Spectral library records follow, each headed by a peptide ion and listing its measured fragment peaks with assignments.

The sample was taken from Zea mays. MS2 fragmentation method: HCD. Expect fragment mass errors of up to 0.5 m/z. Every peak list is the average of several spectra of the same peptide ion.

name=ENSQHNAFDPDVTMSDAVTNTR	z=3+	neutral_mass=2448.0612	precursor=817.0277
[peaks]
129.44=14
136.01=9
204.20=22
213.14=62
284.23=15
312.25=18
315.22=10
328.16=36
333.29=11
390.29=10 (y3)
395.24=24
399.31=32
413.29=10
427.26=14
470.29=23
491.33=35 (y4)
492.26=11 (y4 iso1)
496.42=20
498.34=12
504.70=10
510.31=9
522.40=10 (b9²⁺)
585.35=9
590.42=31 (y5)
596.39=10 (b5)
597.41=49
628.23=12 (b11²⁺)
661.47=51 (y6)
662.42=12 (y6 iso1)
696.47=35
709.37=12
710.65=10
719.55=14 (b13-H2O²⁺)
726.50=10
728.52=10 (b13²⁺)
763.29=15
776.52=50 (y7)
777.53=14 (y7 iso1)
781.71=30
794.69=12
795.52=45
808.00=9
839.59=9
863.51=100 (y8)
864.46=29 (y8 iso1)
908.63=21
928.46=20 (b8)
994.56=53 (y9)
995.54=22 (y9 iso1)
1022.74=22
1025.50=31 (b9-H2O)
1026.45=21
1043.50=56 (b9)
1044.54=32 (b9 iso1)
1095.59=60 (y10)
1096.59=26 (y10 iso1)
1136.67=45
1235.84=9
1238.63=9
1255.65=13 (b11)
1256.66=11 (b11 iso1)
1350.71=11
1354.64=13 (b12)
1465.86=14
$$$$
Reliability: 99%

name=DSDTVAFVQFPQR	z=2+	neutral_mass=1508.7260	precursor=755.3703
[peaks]
129.34=10
136.04=6
159.14=6
173.18=22
175.14=19 (y1 or a2)
183.19=6
185.08=9 (b2-H2O)
187.12=8
199.12=9
201.16=39
203.08=10 (b2)
217.13=10
229.19=7
282.20=7
284.16=6
286.16=10 (y2-NH3)
298.19=11
300.18=13 (b3-H2O)
316.17=8
357.22=7
365.22=8
369.28=20
383.23=24 (y3-NH3)
384.28=7 (y3-NH3 iso1)
385.21=7
387.29=9
400.30=26 (y3)
401.23=38 (b4-H2O)
402.21=6
419.24=18 (b4)
434.32=6
454.26=6
455.24=6
464.32=6
472.31=9
500.25=13 (b5-H2O)
506.43=7
518.27=7 (b5)
530.35=6 (y4-NH3)
547.41=23 (y4)
582.64=12
583.44=9
589.45=7 (b6)
675.46=31 (y5)
676.41=7 (y5 iso1)
774.53=35 (y6)
775.52=11 (y6 iso1)
799.59=12
811.53=14
865.47=9
882.53=25
883.53=9
921.57=49 (y7)
922.60=17 (y7 iso1)
992.61=100 (y8)
993.61=39 (y8 iso1)
995.61=14
996.58=6
1011.59=63
1066.60=6
1091.64=20 (y9)
1092.66=7
1123.69=14
1124.67=9
$$$$
Reliability: 99%

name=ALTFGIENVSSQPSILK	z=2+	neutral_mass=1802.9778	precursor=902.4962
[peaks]
249.17=13
373.30=9 (y3)
387.33=10
412.33=8
415.35=9 (b4-H2O)
430.30=4 (y8²⁺)
472.33=23 (b5-H2O)
490.35=12 (b5)
539.41=10 (y5-H2O)
557.47=100 (y5)
558.43=28 (y5 iso1)
643.46=6
772.58=19 (y7)
773.55=7 (y7 iso1)
846.56=4 (b8)
859.57=74 (y8)
927.65=7 (b9-H2O)
958.65=23 (y9)
1055.68=6 (y10-NH3)
1072.69=39 (y10)
1073.68=20 (y10 iso1)
1184.71=10 (y11-NH3)
1201.71=55 (y11)
1202.69=26 (y11 iso1)
1314.80=12 (y12)
1371.86=29 (y13)
1372.82=21 (y13 iso1)
$$$$
Reliability: 99%